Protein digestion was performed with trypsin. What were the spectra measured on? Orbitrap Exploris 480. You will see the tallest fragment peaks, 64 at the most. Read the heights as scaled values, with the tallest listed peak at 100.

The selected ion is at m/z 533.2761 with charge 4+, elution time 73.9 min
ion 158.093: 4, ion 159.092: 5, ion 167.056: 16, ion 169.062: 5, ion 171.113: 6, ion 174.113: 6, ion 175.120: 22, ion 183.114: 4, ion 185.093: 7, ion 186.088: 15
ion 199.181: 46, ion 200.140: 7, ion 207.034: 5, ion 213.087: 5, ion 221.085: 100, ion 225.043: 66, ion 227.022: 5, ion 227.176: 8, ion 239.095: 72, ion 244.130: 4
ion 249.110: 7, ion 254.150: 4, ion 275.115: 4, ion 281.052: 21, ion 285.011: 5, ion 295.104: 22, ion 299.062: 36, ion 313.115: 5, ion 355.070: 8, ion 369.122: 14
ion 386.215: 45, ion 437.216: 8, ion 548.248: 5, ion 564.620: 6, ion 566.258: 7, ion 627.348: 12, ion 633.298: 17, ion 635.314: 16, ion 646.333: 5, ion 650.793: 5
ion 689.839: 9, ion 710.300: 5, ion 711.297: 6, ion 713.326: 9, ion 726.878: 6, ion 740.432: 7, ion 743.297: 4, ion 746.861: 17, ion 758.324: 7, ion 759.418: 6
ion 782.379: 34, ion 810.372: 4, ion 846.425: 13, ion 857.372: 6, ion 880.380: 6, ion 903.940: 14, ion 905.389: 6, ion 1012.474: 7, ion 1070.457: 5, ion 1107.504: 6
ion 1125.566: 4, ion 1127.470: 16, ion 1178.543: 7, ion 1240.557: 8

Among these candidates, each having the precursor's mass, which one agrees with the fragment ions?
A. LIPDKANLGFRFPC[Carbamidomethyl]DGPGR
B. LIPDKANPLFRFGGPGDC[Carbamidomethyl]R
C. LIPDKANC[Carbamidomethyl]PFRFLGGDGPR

Option: A; peptide: LIPDKANLGFRFPC[Carbamidomethyl]DGPGR.

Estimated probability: 99%
Peak assignments: 199.181 a2+, 386.215 y4+, 782.379 y14++, 175.120 y1+, 633.298 y11++, 746.861 y13++, 635.314 y17+++, 903.940 y16++, 846.425 y15++, 689.839 y12++, 227.176 b2+, 758.324 y7+, 905.389 y8+, 564.620 y15+++, 158.093 y1-NH3+